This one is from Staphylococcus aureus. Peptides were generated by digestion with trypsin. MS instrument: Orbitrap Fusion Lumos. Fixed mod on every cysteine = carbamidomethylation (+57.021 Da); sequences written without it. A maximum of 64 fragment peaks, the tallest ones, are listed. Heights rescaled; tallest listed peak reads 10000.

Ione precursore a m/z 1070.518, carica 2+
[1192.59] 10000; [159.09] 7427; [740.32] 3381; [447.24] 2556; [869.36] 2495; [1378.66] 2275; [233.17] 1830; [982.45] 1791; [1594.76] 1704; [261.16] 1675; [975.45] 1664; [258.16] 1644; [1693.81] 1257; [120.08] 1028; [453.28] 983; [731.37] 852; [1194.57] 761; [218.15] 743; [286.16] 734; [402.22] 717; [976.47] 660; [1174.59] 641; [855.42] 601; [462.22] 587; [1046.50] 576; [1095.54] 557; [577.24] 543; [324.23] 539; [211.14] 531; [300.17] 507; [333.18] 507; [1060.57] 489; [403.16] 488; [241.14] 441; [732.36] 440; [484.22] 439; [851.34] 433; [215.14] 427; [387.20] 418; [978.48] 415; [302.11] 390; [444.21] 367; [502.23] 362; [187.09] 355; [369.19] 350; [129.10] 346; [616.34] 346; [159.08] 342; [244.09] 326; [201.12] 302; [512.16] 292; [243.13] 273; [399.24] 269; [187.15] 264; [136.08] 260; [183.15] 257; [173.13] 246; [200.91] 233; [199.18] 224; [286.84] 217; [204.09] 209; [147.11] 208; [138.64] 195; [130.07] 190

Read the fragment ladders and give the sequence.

Taking the precursor at m/z 1070.518 with its charge of 2+, we get a neutral mass of 2139.021 Da.

y series (read from the C-terminus; start 19.018, water plus a proton):
y1 147.11: +128.09 = K
y2 218.15: +71.04 = A
y3 333.18: +115.03 = D
y4 462.22: +129.04 = E
y5 577.24: +115.02 = D
y6 740.32: +163.08 = Y
y7 869.36: +129.04 = E
y8 982.45: +113.09 = L/I
y9 1095.54: +113.09 = L/I
y10 1192.59: +97.05 = P
y11 1378.66: +186.07 = W
y 1693.81: +315.15 = a gap, not read here
Mass difference, last y ion to MH+: 446.22 = a gap, not read here

Here is the b series, read from the N-terminus and starting from a proton (1.007):
b2 261.16: +260.15 = possibly F + L/I
b3 447.24: +186.08 = W

Sequence with mass gaps: [260.15 Da]W[315.15 Da]WPLLEYDEDAK. Any L could be I.

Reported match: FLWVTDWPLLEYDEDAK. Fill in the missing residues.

260.15 = FL (calculated 260.152)
315.15 = VTD (calculated 315.143)
The peptide's calculated mass is 2139.020 Da.

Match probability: 99%
Annotated peaks:
immonium F	120.08
y(1)-H2O	129.10
immonium Y	136.08
y(1)	147.11
immonium W	159.09
internal PL-CO	183.15
y(2)-NH3	201.12
internal PL	211.14
y(2)	218.15
a(2)	233.17
internal WV-CO	258.16
b(2)	261.16
internal WV	286.16
internal LW	300.17
internal DW	302.11
internal PLL	324.23
y(3)	333.18
internal LWV	399.24
y(4)-H2O	444.21
b(3)	447.24
internal PLLE	453.28
y(4)	462.22
y(5)	577.24
internal PLLEY	616.34
internal PLLEYD	731.37
y(6)	740.32
y(7)-H2O	851.34
y(7)	869.36
y(8)	982.45
y(9)	1095.54
y(10)-H2O	1174.59
y(10)	1192.59
y(11)	1378.66
y(13)	1594.76
y(14)	1693.81